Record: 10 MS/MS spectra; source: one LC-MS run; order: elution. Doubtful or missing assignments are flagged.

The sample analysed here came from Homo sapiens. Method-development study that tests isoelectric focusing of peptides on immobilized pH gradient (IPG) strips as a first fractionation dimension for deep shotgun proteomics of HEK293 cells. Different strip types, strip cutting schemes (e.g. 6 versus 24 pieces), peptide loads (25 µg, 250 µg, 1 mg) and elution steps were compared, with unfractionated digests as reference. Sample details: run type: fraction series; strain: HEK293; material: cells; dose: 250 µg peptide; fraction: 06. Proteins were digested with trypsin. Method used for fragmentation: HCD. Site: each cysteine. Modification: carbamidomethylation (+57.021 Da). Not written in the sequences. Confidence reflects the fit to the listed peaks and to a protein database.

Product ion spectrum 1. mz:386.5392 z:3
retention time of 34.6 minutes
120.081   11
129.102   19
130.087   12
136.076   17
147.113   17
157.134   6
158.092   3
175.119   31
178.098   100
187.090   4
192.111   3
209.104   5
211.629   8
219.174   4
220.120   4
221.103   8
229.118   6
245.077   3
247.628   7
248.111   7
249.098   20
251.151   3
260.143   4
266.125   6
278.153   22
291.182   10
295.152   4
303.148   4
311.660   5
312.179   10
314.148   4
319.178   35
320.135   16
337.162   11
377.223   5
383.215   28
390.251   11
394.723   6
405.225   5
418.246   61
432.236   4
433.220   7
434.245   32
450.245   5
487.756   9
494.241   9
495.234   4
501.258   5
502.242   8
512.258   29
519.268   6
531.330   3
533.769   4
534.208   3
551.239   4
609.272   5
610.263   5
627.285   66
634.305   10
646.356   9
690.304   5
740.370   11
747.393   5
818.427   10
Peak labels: 175.119 [y1+ +R]; 312.179 [y2+ +H]; 383.215 [y3+ +A]; 192.111 [y3++]; 512.258 [y4+ +E]; 627.285 [y5+ +D]; 314.148 [y5++]; 740.370 [y6+ +I]; 158.092 [y1-NH3+]; 295.152 [y2-NH3+]; 495.234 [y4-NH3+]; 247.628 [y4-H2O++]; 609.272 [y5-H2O+]; 610.263 [y5-NH3+]; 136.076 [Y immonium]
Call: [Acetyl]-YLVIDEAHR (prob. 90%)
Elemental formula: C52H80N14O16; Measured neutral mass: 1156.596 Da

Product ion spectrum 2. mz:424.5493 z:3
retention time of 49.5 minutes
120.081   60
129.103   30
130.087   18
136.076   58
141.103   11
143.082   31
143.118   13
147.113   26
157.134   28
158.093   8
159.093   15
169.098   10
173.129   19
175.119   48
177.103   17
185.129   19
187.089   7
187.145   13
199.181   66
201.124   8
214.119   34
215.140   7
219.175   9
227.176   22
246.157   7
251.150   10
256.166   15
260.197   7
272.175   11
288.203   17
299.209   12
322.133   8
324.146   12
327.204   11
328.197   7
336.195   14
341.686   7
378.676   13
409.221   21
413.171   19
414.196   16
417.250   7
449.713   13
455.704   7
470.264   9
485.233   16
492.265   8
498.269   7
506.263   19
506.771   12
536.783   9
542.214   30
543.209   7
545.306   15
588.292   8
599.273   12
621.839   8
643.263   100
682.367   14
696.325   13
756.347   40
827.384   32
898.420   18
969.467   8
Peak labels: 175.119 [y1+ +R]; 288.203 [y2+ +I]; 417.250 [y3+ +E]; 158.093 [y1-NH3+]
Call: [Carbamyl]-MQAAALPEEIR (prob. 50%)
Measured neutral mass: 1270.626 Da

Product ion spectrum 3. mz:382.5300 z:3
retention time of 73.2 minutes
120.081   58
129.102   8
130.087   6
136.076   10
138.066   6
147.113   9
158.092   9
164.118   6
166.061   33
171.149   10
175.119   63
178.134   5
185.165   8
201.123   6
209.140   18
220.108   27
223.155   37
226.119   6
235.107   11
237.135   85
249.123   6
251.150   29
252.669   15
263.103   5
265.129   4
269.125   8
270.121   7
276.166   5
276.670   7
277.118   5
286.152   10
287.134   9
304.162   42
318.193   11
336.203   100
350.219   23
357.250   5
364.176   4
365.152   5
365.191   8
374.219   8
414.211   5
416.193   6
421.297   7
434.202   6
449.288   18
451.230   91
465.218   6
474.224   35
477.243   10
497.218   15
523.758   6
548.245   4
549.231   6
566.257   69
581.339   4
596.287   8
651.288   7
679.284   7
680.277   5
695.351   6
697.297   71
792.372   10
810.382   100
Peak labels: 175.119 [y1+ +R]; 304.162 [y2+ +Q[Deamidated]]; 451.230 [y3+ +F]; 226.119 [y3++]; 566.257 [y4+ +D]; 697.297 [y5+ +M]; 810.382 [y6+ +I]; 474.224 [y7++ +H]; 523.758 [y8++ +V]; 336.203 [b3+ +VVH]; 449.288 [b4+ +I]; 695.351 [b6+ +MD]; 158.092 [y1-NH3+]; 286.152 [y2-H2O+]; 287.134 [y2-NH3+]; 434.202 [y3-NH3+]; 548.245 [y4-H2O+]; 549.231 [y4-NH3+]; 679.284 [y5-H2O+]; 680.277 [y5-NH3+]; 792.372 [y6-H2O+]; 465.218 [y7-H2O++]; 318.193 [b3-H2O+]; 171.149 [a2+]; 209.140 [int(VH-CO)]; 223.155 [int(HI-CO)]; 235.107 [int(DF-CO)]; 237.135 [int(VH)]; 249.123 [int(FQ[Deamidated]-CO)]; 251.150 [int(HI)]; 263.103 [int(DF)]; 277.118 [int(FQ[Deamidated])]; 350.219 [int(VHI)]; 497.218 [int(HIMD)]; 120.081 [F immonium]
Call: VVHIMDFQ[Deamidated]R (prob. 99%)
Elemental formula: C51H80N14O14S; From protein: Matrin-3 (MATR3, P43243); Location: 399-407; Measured neutral mass: 1144.568 Da

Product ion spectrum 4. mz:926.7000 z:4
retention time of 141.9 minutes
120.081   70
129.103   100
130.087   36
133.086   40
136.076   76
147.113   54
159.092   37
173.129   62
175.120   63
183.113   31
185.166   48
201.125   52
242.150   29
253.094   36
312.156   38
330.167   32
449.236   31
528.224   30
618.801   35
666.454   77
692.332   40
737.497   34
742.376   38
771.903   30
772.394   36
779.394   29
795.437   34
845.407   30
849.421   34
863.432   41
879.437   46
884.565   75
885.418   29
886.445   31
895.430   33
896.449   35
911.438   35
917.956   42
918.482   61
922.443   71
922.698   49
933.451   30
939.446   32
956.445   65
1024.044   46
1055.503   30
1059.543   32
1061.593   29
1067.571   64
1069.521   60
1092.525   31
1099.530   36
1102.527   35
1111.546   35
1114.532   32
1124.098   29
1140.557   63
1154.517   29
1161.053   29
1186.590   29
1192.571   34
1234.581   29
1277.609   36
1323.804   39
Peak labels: 147.113 [y1+ +K]; 885.418 [y7+]; 956.445 [y8+ +A]; 1069.521 [y9+ +I]; 1140.557 [y10+ +A]; 1277.609 [y11+ +H]; 1161.053 [y20++]; 1234.581 [y21++ +F]; 1192.571 [y30+++]; 1099.530 [b9+]; 618.801 [b10++ +H]; 692.332 [b11++ +F]; 922.443 [b15++]; 1114.532 [b18++ +QQQ]; 1055.503 [b27+++]; 129.103 [y1-H2O+]; 130.087 [y1-NH3+]; 1102.527 [y19-H2O++]; 312.156 [int(VQ[Deamidated]T-H2O)]; 330.167 [int(VQ[Deamidated]T)]; 120.081 [F immonium]
Call: KIDAFQHMQHFVQ[Deamidated]TMQQQAQHAIATEDQQHK (prob. 40%); alternatively KIDAFQHMQHFVQTMQ[Deamidated]QQAQHAIATEDQQHK (prob. 15%); alternatively KIDAFQHMQHFVQTMQQQAQHAIATEDQQHK as its M+1 isotope (prob. 10%); alternatively KIDAFQHMQHFVQTMQQQ[Deamidated]AQHAIATEDQQHK (prob. 10%)
Measured neutral mass: 3702.771 Da

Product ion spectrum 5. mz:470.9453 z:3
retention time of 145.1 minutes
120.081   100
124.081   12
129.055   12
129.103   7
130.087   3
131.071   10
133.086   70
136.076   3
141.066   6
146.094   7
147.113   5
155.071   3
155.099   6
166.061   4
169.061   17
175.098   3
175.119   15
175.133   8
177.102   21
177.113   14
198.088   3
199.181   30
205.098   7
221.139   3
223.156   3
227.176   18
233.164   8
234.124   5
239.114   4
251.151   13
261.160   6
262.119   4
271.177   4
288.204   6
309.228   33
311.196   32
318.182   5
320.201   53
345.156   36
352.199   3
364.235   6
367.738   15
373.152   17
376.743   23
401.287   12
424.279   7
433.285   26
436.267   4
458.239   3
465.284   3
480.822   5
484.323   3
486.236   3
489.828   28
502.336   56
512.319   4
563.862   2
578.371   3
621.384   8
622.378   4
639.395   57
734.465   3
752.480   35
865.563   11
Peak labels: 175.119 [y1+ +R]; 288.204 [y2+ +L]; 401.287 [y3+ +L]; 502.336 [y4+ +T]; 639.395 [y5+ +H]; 320.201 [y5++]; 752.480 [y6+ +L]; 376.743 [y6++]; 865.563 [y7+ +L]; 433.285 [y7++]; 489.828 [y8++ +L]; 271.177 [y2-NH3+]; 484.323 [y4-H2O+]; 621.384 [y5-H2O+]; 311.196 [y5-H2O++]; 734.465 [y6-H2O+]; 367.738 [y6-H2O++]; 424.279 [y7-H2O++]; 480.822 [y8-H2O++]; 177.102 [int(GF-CO)]; 199.181 [int(LL-CO)]; 205.098 [int(GF)]; 223.156 [int(LH-CO)]; 227.176 [int(LL)]; 233.164 [int(FL-CO)]; 239.114 [int(HT)]; 251.151 [int(LH)]; 261.160 [int(FL)]; 262.119 [int(GGF)]; 318.182 [int(GFL)]; 352.199 [int(LHT)]; 364.235 [int(LLH)]; 465.284 [int(LLHT)]; 120.081 [F immonium]
Call: [Acetyl]-EGGFLLLHTLLR (prob. 90%)
Elemental formula: C66H107N17O17; From protein: Fatty acid synthase (FASN, P49327); Location: 1338-1349; Measured neutral mass: 1409.814 Da

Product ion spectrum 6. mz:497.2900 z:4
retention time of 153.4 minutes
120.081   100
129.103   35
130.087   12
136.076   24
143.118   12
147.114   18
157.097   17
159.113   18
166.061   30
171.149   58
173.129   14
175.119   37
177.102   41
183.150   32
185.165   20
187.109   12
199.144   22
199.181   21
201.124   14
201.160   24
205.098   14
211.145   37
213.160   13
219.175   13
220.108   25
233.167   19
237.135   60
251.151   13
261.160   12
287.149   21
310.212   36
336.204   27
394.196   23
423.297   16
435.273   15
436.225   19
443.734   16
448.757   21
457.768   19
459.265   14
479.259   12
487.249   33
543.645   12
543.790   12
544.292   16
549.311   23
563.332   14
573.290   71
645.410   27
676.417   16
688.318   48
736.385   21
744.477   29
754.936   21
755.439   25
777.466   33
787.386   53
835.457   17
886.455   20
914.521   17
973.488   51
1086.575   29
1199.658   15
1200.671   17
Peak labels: 175.119 [y1+ +R]; 573.290 [y4+ +HFN]; 287.149 [y4++]; 688.318 [y5+ +D]; 787.386 [y6+ +V]; 394.196 [y6++]; 886.455 [y7+ +V]; 443.734 [y7++]; 973.488 [y8+ +S]; 487.249 [y8++]; 1086.575 [y9+ +L]; 543.790 [y9++]; 1199.658 [y10+ +L]; 754.936 [y13++ +PLV]; 549.311 [y14+++ +H]; 310.212 [int(PLV)]; 336.204 [int(VVH)]; 423.297 [int(PLVL)]; 120.081 [F immonium]; 544.292 [y9++ M+1]; 755.439 [y13++ M+1]; 1200.671 [y10+ M+1]
Call: [Carbamyl]-VVVHPLVLLSVVDHFNR (prob. 90%)
Elemental formula: C92H148N26O23; From protein: 26S proteasome non-ATPase regulatory subunit 7 (PSMD7, P51665); Location: 9-25; Measured neutral mass: 1985.131 Da

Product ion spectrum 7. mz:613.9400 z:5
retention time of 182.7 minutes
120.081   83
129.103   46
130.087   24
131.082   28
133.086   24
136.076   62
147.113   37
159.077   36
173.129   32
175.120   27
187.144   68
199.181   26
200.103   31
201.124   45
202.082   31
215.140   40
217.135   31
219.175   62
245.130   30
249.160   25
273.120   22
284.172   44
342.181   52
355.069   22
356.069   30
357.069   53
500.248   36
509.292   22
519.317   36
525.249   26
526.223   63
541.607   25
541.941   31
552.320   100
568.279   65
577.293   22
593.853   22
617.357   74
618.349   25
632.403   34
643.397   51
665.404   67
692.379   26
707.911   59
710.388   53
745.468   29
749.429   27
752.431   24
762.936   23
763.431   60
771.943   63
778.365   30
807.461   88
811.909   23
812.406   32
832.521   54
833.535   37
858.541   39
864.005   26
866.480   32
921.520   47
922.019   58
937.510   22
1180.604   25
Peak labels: 147.113 [y1+ +K]; 284.172 [y2+ +H]; 617.357 [y5+ +PVH]; 858.541 [y7+ +LK]; 593.853 [y10++ +QTV]; 643.397 [y11++ +V]; 707.911 [y12++ +E]; 771.943 [y13++ +Q]; 807.461 [y14++ +A]; 864.005 [y15++ +L]; 921.520 [y16++ +D]; 159.077 [b2+ +AS]; 500.248 [b5+ +PPF]; 710.388 [b7+ +PL]; 129.103 [y1-H2O+]; 130.087 [y1-NH3+]; 762.936 [y13-H2O++]; 763.431 [y13-NH3++]; 692.379 [b7-H2O+]; 131.082 [a2+]; 273.120 [int(SNA)]; 342.181 [int(PPF)]; 552.320 [int(PPFPL)]; 665.404 [int(PPFPLI)]; 120.081 [F immonium]; 922.019 [y16++ M+1]
Call: ASPPFPLISNAQDLAQEVQTVLKPVHHK as its M+1 isotope (prob. 85%)
Elemental formula: C139H222N38O40; From protein: Protein PALS1 (PALS1, Q8N3R9); Location: 176-203; Measured neutral mass: 3064.664 Da (M+1 peak)

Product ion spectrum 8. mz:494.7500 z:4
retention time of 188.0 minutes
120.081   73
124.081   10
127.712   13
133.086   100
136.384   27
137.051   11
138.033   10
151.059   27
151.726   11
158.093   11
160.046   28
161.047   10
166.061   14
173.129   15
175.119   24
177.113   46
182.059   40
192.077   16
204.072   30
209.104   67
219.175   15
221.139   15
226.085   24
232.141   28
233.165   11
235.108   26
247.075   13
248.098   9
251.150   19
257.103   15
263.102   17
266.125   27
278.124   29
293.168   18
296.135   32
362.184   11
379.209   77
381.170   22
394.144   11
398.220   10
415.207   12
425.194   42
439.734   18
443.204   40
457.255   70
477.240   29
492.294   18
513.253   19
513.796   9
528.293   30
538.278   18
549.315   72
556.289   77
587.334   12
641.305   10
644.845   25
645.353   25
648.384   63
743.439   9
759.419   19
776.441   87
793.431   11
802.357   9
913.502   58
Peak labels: 175.119 [y1+ +R]; 232.141 [y2+ +G]; 379.209 [y3+ +F]; 492.294 [y4+ +L]; 549.315 [y5+ +G]; 648.384 [y6+ +V]; 776.441 [y7+ +Q]; 913.502 [y8+ +H]; 457.255 [y8++]; 513.796 [y9++ +I]; 587.334 [y10++ +F]; 644.845 [y11++ +D]; 209.104 [b2+ +AH]; 296.135 [b3+ +S]; 443.204 [b4+ +F]; 556.289 [b5+ +L]; 802.357 [b7+ +MD]; 158.093 [y1-NH3+]; 362.184 [y3-NH3+]; 759.419 [y7-NH3+]; 278.124 [b3-H2O+]; 425.194 [b4-H2O+]; 538.278 [b5-H2O+]; 415.207 [a4+]; 528.293 [a5+]; 235.108 [int(SF)]; 247.075 [int(MD)]; 251.150 [int(IH)]; 263.102 [int(DF)]; 266.125 [int(HQ)]; 394.144 [int(MDF)]; 398.220 [int(FIH)]; 120.081 [F immonium]
Call: AHSFLMDFIHQVGLFGR as its M+1 isotope (prob. 90%)
Elemental formula: C92H135N25O22S; From protein: Nuclear pore complex protein Nup133 (NUP133, Q8WUM0); Location: 607-623; Measured neutral mass: 1974.971 Da (M+1 peak)

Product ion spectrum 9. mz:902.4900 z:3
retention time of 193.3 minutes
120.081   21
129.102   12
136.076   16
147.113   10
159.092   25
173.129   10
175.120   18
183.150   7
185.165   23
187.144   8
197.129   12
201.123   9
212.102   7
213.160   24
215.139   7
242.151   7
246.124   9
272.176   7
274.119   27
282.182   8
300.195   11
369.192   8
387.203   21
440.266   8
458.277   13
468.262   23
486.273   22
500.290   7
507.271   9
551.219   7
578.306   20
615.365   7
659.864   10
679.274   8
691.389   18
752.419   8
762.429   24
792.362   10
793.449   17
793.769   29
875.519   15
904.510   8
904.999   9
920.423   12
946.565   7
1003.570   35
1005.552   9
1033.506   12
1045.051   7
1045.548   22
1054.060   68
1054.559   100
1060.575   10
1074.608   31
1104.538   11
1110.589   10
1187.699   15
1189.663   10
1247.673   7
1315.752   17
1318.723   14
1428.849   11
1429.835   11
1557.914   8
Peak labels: 175.120 [y1+ +R]; 507.271 [y4+ +NFA]; 578.306 [y5+ +A]; 691.389 [y6+ +I]; 762.429 [y7+ +A]; 875.519 [y8+ +L]; 946.565 [y9+ +A]; 1003.570 [y10+ +G]; 1074.608 [y11+ +A]; 1187.699 [y12+ +L]; 1315.752 [y13+ +Q]; 1428.849 [y14+ +L]; 904.999 [y17++ +N[Deamidated]HQ]; 1054.060 [y20++ +PSN]; 1110.589 [y21++ +I]; 213.160 [b2+ +VL]; 300.195 [b3+ +S]; 486.273 [b4+ +W]; 1045.051 [y20-H2O++]; 1045.548 [y20-NH3++]; 282.182 [b3-H2O+]; 468.262 [b4-H2O+]; 185.165 [a2+]; 458.277 [a4+]; 173.129 [int(LS-CO)]; 201.123 [int(LS)]; 242.151 [int(QL)]; 246.124 [int(SW-CO)]; 274.119 [int(SW)]; 369.192 [int(LSW-H2O)]; 387.203 [int(LSW)]; 500.290 [int(LSWI)]; 120.081 [F immonium]; 159.092 [W immonium]; 1054.559 [y20++ M+1]
Call: VLSWIPSNN[Deamidated]HQLQLAGALAIANFAR (prob. 45%); alternatively VLSWIPSN[Deamidated]NHQLQLAGALAIANFAR (prob. 30%); alternatively VLSWIPSNNHQ[Deamidated]LQLAGALAIANFAR (prob. 20%)
The site of the modification is ambiguous.
From protein: Rap1 GTPase-GDP dissociation stimulator 1 (RAP1GDS1, P52306); Location: 321-345; Measured neutral mass: 2704.448 Da

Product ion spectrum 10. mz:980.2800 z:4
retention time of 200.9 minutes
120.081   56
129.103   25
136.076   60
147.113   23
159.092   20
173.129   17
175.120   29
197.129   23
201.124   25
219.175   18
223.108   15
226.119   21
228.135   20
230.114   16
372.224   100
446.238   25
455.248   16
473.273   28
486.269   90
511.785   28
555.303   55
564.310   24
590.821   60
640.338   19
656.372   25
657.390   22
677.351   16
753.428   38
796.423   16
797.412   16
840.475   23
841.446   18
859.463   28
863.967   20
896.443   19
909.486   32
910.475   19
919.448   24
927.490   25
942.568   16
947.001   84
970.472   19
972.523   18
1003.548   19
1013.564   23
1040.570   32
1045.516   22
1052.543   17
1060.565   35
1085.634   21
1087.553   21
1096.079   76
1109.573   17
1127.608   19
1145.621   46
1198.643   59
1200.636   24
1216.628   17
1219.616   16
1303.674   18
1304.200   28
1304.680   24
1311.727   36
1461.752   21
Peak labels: 147.113 [y1+ +K]; 372.224 [y3+ +PQ]; 473.273 [y4+ +T]; 657.390 [y6+ +AL]; 859.463 [y8+ +SD]; 972.523 [y9+ +L]; 1085.634 [y10+ +L]; 677.351 [y12++ +HM]; 841.446 [y15++ +TVQ]; 947.001 [y17++ +PN]; 1003.548 [y18++ +L]; 1060.565 [y19++ +N]; 1096.079 [y20++ +A]; 1145.621 [y21++ +V]; 1303.674 [y24++ +STQ]; 1216.628 [y35+++]; 486.269 [b4+]; 640.338 [b6+ +PG]; 753.428 [b7+ +L]; 927.490 [b9+ +SS]; 1040.570 [b10+ +L]; 1127.608 [b11+ +S]; 564.310 [b11++]; 1198.643 [b12+ +A]; 1311.727 [b13+ +L]; 656.372 [b13++]; 863.967 [b17++]; 1087.553 [b31+++]; 129.103 [y1-H2O+]; 228.135 [y4-H2O++]; 1200.636 [y22-H2O++]; 909.486 [b9-H2O+]; 910.475 [b9-NH3+]; 455.248 [b9-H2O++]; 511.785 [b10-H2O++]; 1109.573 [b11-H2O+]; 555.303 [b11-H2O++]; 590.821 [b12-H2O++]; 173.129 [int(LS-CO)]; 201.124 [int(LS)]; 226.119 [int(PQ)]; 230.114 [int(TQ)]
Call: RLTDPGLSSLSALSTQVANLPNTVQHMLLSDALTPQK as its M+1 isotope (prob. 90%)
Elemental formula: C169H286N48O56S; From protein: Transcription factor 20 (TCF20, Q9UGU0); Location: 447-483; Measured neutral mass: 3917.091 Da (M+1 peak)